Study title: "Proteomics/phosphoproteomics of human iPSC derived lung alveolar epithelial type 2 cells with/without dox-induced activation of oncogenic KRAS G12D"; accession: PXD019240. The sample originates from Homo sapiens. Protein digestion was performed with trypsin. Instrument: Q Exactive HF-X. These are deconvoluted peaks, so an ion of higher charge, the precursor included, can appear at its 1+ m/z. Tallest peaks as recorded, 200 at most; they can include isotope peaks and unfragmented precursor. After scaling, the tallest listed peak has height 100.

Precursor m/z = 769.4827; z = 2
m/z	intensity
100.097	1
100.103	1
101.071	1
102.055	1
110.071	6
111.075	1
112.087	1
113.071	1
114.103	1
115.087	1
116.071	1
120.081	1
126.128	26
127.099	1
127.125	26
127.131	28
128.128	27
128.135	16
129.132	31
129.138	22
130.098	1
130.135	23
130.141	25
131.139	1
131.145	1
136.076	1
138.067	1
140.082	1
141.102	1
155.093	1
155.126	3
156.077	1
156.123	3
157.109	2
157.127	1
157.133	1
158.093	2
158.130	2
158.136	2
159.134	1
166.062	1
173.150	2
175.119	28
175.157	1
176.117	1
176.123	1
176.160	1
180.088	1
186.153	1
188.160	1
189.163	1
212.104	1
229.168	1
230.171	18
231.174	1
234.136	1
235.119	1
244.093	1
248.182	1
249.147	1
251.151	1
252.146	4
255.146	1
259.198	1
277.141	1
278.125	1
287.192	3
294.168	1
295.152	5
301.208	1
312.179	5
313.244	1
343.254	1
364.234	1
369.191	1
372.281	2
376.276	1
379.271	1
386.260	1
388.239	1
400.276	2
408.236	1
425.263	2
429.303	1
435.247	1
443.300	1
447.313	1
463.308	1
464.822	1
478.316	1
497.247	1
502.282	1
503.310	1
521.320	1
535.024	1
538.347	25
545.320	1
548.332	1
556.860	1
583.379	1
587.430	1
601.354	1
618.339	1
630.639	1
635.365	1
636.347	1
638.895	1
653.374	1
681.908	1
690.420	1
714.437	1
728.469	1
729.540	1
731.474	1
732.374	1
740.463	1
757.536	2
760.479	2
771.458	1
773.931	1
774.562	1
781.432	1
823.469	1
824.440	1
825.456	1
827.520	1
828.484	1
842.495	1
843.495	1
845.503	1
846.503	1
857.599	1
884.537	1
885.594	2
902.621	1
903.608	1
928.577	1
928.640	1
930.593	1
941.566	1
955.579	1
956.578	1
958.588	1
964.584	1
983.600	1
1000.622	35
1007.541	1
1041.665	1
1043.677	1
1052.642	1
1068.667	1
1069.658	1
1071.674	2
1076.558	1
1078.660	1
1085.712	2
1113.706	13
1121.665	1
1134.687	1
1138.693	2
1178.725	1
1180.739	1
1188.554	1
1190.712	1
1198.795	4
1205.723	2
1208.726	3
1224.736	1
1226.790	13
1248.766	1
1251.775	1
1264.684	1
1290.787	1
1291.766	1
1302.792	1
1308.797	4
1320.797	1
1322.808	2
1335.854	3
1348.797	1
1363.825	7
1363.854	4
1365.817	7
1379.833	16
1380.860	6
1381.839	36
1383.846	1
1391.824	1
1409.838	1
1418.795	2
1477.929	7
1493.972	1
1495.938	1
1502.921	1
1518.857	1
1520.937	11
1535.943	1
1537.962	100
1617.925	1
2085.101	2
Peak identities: 175.12 y1 +R | 312.18 y2 +H | 425.26 y3 +I | 538.35 y4 +L | 653.37 y5 +D | 781.43 y6 +Q | 1138.69 y7 +K[TMT6plex] | 1251.78 y8 +I | 287.19 b1 +[TMT6plex]-G | 400.28 b2 +I | 757.54 b3 +K[TMT6plex] | 885.59 b4 +Q | 443.30 b4++ | 1000.62 b5 +D | 1113.71 b6 +L | 1226.79 b7 +I | 1363.85 b8 +H | 157.11 y1-H2O | 158.09 y1-NH3 | 294.17 y2-H2O | 295.15 y2-NH3 | 408.24 y3-NH3 | 521.32 y4-NH3 | 635.37 y5-H2O | 636.35 y5-NH3 | 1121.67 y7-NH3 | 983.60 b5-NH3 | 259.20 a1 | 372.28 a2 | 729.54 a3 | 857.60 a4 | 1085.71 a6 | 1198.80 a7 | 1335.85 a8 | 760.48 prec-H2O++ | 1537.96 prec | 364.23 int. LIH | 601.35 int. K[TMT6plex]QD | 714.44 int. IK[TMT6plex]QD | 101.07 imm Q | 110.07 imm H | 112.09 imm R-NH3 | 230.17 intact tag | 126.13 tag reporter | 127.13 tag reporter | 127.13 tag reporter | 128.13 tag reporter | 128.14 tag reporter | 129.13 tag reporter | 129.14 tag reporter | 130.14 tag reporter | 130.14 tag reporter | 131.14 tag reporter | 131.15 tag reporter | 111.08 imm H M+1 | 176.12 y1 M+1 | 231.17 intact tag M+1
Leading candidate: [TMT6plex]-GIK[TMT6plex]QDLIHR 0.99
Elemental formula: C63[13C]8H122N18[15N]2O17; Calculated mass: 1536.9506 Da; Explained intensity: 75%; Bonds covered: 8 of 8; Protein match: SAP domain-containing ribonucleoprotein (SARNP, P82979); Protein positions: 29-37; Taxon: Homo sapiens